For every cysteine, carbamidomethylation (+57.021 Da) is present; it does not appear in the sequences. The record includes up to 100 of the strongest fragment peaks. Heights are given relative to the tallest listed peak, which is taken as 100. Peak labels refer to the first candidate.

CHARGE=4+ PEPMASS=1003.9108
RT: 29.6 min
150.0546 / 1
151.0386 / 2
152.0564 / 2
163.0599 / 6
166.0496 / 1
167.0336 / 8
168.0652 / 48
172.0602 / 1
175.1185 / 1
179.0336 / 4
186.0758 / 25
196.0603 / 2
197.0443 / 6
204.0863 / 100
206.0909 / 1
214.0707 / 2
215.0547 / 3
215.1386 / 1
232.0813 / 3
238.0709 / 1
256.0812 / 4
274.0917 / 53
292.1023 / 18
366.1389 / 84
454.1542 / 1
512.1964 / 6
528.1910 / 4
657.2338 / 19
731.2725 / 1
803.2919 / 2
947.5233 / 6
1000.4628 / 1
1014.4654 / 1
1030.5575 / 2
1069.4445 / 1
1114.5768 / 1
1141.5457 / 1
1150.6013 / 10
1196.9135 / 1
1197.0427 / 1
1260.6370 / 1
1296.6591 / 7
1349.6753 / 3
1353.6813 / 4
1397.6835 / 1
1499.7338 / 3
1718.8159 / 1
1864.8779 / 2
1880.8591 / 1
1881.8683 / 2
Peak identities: no ion series assigned
Proposed peptides: none found
Neutral mass: 4011.614 Da

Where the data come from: Protease used: trypsin. The data were collected using HCD fragmentation.